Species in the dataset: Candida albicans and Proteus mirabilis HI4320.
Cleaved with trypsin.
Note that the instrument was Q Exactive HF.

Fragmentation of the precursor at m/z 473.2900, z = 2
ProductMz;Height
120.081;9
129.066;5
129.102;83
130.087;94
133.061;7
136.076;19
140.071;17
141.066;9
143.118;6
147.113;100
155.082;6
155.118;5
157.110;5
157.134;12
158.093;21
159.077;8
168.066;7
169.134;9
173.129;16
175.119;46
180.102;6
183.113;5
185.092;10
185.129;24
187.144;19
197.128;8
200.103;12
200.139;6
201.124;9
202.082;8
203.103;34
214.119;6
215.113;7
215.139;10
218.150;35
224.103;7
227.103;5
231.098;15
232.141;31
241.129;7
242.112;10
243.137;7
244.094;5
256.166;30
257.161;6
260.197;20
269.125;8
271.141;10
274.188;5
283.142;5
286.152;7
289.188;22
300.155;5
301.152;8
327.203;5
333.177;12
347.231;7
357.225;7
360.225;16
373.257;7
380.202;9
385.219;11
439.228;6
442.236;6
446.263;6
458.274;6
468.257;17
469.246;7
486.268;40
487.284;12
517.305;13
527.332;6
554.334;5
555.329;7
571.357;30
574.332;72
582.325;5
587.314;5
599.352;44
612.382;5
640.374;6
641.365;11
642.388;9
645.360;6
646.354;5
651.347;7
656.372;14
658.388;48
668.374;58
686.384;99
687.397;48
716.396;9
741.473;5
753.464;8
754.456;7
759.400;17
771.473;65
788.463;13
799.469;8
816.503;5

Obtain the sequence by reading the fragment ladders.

The uncharged mass of the precursor at m/z 473.2900 (2+) is 944.565 Da.

y-ion series, C-terminus onward, starting at 19.018 (water plus a proton):
y1 147.113: +128.095 = K
y2 260.197: +113.084 = L/I
y3 347.231: +87.034 = S
Delta mass, final y ion to intact peptide (MH+): 598.34 = an unassigned stretch

b ions in order from the N-terminus, measured from a proton (1.007):
b2 286.152: +285.145 = a gap that may be E + R, or V + W (this step gives no order)
b3 385.219: +99.067 = V
b4 486.268: +101.049 = T
b5 599.352: +113.084 = L/I
b6 686.384: +87.032 = S
b7 799.469: +113.085 = L/I
(MH+ - H2O) less the final b ion: 128.09 = K

These singly charged ions give only part of the sequence: [285.145 Da]VTLSLK. L stands for leucine or isoleucine, which have the same mass.

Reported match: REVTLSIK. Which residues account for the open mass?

Gap 285.145 -> RE (285.144)
Whole peptide: calculated 944.565 Da, measured 944.565.

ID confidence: 0.99
Interpreted peaks: 129.102 y1-H2O; 130.087 y1-NH3; 147.113 y1; 260.197 y2; 269.125 b2-NH3; 286.152 b2; 347.231 y3; 357.225 a3; 385.219 b3; 458.274 a4; 468.257 b4-H2O; 469.246 b4-NH3; 486.268 b4; 571.357 a5; 582.325 b5-NH3; 599.352 b5; 658.388 a6; 668.374 b6-H2O; 686.384 b6; 771.473 a7; 799.469 b7